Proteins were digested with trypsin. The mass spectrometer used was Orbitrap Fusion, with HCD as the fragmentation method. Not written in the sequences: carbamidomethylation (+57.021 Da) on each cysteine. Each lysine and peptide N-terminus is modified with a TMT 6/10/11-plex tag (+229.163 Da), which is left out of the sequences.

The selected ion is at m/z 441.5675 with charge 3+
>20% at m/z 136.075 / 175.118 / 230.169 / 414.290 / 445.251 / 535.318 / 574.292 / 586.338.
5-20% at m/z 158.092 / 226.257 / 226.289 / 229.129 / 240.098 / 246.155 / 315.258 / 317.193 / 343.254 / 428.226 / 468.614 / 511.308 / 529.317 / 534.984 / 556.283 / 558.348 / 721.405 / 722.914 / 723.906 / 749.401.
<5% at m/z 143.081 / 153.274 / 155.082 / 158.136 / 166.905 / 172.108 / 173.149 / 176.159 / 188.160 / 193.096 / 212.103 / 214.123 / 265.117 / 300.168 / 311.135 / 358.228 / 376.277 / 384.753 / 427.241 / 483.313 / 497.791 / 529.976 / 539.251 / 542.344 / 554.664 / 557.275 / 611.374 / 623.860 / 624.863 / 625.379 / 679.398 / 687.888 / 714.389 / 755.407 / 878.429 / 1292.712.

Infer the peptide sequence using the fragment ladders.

Given a precursor m/z of 441.5675 and a charge of 3+, the neutral mass equals 1321.681 Da.

The y series is read from the C-terminus and starts from water plus a proton (19.018):
y1 175.118: +156.100 = R
y2 246.155: +71.037 = A
y3 317.193: +71.038 = A
y4 445.251: +128.058 = Q
y5 574.292: +129.041 = E
Subtract the last y ion from the whole peptide (MH+): 748.40 = a gap of unknown composition

b ions, from the N-terminus, starting at a proton (1.007):
b1 343.254: +342.247 = L/I with the terminal +229.16
b2 414.290: +71.036 = A
b3 529.317: +115.027 = D
b4 586.338: +57.021 = G
b5 749.401: +163.063 = Y

The peptide matched here is IADGYEQAAR; its mass is calculated as 1321.683 Da. Caveat: nothing in these steps tells L from I.

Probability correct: 0.99
Marked peaks:
y1+: 175.118
y2+: 246.155
y3+: 317.193
y4+: 445.251
y5+: 574.292
b1+: 343.254
b2+: 414.290
b3+: 529.317
b4+: 586.338
b5+: 749.401
y1-NH3+: 158.092
y2-NH3+: 229.129
y3-NH3+: 300.168
y4-H2O+: 427.241
y4-NH3+: 428.226
y5-H2O+: 556.283
b3-H2O+: 511.308
a1+: 315.258
a5+: 721.405
int AA: 143.081
imm(Y): 136.075
tag ion: 230.169